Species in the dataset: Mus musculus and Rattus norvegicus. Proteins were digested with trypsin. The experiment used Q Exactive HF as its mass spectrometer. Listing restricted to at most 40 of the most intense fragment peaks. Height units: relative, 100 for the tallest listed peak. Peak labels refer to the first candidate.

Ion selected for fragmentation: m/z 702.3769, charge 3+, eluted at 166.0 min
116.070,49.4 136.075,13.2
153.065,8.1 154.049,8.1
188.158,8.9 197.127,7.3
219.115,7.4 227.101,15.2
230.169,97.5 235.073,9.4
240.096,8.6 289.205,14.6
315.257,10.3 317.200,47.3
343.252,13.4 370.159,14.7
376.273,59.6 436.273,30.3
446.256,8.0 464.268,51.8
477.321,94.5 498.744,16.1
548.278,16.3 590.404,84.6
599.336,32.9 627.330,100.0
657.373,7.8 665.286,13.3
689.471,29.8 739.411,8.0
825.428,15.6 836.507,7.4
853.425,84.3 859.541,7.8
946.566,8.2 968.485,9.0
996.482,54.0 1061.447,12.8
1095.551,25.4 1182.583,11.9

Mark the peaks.
y1 +K(+229.16) at 376.273, y2 +T at 477.321, y3 +L at 590.404, y4 +V at 689.471, y5 +M(+15.99) at 836.507, b1 +(+229.16)-S at 317.200, b2 +F at 464.268, b3 +Y at 627.330, b5 +PE at 853.425, b7 +EI at 1095.551, b8 +S at 1182.583, y6-CH4SO at 859.541, y7-CH4SO at 946.566, b2-H2O at 446.256, a1 at 289.205, a2 at 436.273, a3 at 599.336, a5 at 825.428, internal PE at 227.101, internal SM(+15.99) at 235.073, imm. Y at 136.075, cleaved tag at 230.169

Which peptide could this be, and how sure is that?
(+229.16)-SFYPEEISSM(+15.99)VLTK(+229.16) (prob. 99%)

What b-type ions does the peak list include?
b1, b2, b3, b5, b7 and b8.

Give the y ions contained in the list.
y1, y2, y3, y4 and y5.